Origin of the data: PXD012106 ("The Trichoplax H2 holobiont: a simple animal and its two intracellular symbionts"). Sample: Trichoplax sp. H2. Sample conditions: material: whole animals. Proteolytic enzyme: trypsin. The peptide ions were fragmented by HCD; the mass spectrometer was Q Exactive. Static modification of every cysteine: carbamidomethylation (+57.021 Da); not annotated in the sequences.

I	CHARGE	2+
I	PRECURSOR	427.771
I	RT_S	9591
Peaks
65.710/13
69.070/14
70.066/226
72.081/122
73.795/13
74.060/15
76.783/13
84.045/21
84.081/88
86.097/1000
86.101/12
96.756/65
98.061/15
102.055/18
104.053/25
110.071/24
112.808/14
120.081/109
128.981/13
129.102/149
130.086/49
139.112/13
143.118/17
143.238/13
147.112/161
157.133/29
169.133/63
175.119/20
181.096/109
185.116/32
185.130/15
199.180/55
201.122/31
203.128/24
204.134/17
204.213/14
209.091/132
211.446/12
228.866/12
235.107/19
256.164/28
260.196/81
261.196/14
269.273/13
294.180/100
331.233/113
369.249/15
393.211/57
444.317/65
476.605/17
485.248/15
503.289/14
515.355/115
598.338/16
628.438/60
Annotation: y1+ +K at 147.11, y2+ +L at 260.20, y3+ +A at 331.23, y4+ +L at 444.32, y5+ +A at 515.36, y6+ +I at 628.44, y1-H2O+ at 129.10, y1-NH3+ at 130.09, b2-H2O+ at 209.09, b4-H2O+ at 393.21, a1+ at 102.06, internal IA-CO at 157.13, internal IA at 185.13, internal ALA at 256.16, internal IALA at 369.25, immonium P at 70.07, immonium E-H2O at 84.05, immonium K-NH3 at 84.08, immonium L/I at 86.10
Best hit: EPIALALK
Probability: 0.99
Modifications: none | Formula: C40H71N9O11 | Monoisotopic mass: 853.5273 Da | Intensity explained: 69% | Backbone bonds with an ion: 6 of 7 | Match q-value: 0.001 | Protein match: Tetraspanin (TRIADDRAFT_63235, B3RQ35) | Neutral mass: 853.527 Da